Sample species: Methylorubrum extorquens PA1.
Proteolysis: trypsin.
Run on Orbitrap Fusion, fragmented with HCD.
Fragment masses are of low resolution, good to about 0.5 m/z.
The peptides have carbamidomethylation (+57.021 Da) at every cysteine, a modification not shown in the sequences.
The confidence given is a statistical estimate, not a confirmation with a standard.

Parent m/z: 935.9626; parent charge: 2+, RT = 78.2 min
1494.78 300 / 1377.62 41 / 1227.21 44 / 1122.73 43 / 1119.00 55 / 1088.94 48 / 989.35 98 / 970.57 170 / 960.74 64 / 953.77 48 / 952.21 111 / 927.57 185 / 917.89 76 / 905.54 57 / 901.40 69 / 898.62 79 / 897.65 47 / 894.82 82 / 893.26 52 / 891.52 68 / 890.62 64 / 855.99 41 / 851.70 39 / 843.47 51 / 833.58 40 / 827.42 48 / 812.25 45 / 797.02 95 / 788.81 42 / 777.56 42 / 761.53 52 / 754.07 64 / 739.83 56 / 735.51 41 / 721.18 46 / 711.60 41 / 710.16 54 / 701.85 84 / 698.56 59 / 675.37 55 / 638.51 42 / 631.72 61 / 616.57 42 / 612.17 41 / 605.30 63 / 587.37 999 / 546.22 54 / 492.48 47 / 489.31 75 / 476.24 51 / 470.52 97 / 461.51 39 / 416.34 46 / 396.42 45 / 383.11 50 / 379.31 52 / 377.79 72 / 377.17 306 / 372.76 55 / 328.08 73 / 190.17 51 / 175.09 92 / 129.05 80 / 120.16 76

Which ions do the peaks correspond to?
175.09 -> y1; 377.17 -> y3; 605.30 -> y5; 761.53 -> y6; 587.37 -> y10^2+; 701.85 -> y12^2+; 1494.78 -> b13; 970.57 -> y8-NH3

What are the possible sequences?
[-17.0265]-QVVCIDSVPERLDMAR - 99%

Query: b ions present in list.
b13.